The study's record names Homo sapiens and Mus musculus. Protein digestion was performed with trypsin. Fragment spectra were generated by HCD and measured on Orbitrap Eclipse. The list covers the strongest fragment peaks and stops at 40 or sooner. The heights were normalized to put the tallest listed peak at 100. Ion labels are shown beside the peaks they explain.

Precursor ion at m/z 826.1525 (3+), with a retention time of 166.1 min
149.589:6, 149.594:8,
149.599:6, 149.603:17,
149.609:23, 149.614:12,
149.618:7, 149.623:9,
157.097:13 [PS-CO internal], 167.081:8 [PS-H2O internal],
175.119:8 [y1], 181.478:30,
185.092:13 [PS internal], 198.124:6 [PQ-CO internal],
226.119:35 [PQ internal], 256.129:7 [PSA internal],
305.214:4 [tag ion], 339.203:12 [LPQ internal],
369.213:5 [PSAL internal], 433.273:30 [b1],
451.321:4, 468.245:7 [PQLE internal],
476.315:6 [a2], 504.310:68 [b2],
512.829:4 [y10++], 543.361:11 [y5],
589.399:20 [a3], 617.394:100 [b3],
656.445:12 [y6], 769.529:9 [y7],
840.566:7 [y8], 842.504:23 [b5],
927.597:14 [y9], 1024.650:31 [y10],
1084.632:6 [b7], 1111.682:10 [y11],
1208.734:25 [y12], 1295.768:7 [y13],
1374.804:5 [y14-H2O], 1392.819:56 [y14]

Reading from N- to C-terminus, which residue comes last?
R = arginine.

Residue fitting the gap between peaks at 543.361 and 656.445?
The residue matching the gap of 113.084 is leucine or isoleucine (L/I), residue mass 113.084.

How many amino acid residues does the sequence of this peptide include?
21 residues.

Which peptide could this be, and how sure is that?
  (+304.21)-QALPQLEPSPSPSALLALLAR (prob. 0.99)

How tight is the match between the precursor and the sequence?
The error is -1.2 ppm, given a calculated m/z of 826.1535.

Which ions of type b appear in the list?
b1, b2, b3, b5 and b7.